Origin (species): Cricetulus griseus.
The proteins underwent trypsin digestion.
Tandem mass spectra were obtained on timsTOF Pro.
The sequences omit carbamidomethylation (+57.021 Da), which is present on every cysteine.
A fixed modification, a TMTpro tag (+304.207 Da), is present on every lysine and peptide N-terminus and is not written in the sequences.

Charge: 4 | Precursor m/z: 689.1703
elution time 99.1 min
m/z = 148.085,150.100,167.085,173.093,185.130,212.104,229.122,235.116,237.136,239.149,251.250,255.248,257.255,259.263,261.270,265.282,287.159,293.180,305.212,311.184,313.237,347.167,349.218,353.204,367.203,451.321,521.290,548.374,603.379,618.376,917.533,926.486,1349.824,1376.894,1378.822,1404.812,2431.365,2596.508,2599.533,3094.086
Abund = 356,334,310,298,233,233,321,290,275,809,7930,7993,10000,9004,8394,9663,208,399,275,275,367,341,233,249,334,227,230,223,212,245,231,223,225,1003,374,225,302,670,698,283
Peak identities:
mz,ion
451.321,y(1)
1404.812,y(9)
618.376,b(3)
917.533,b(6)
1349.824,b(7)
305.212,cleaved tag
Call: ELAEAVKPNYRPNIVK (probable)
PTMs: only the fixed ones
Elemental formula: C107[13C]21H212N26[15N]6O33
Monoisotopic mass: 2752.6421 Da
Precursor error: +3.6 ppm
Share of listed intensity explained: 2%
Bonds covered: 4 of 15
Protein: Beta-ureidopropionase (Upb1, G3HY21)
Protein's organism: Cricetulus griseus
Measured neutral mass: 2752.652 Da
Stretches of unproven order: E1-A3, E4-V6, P8-V15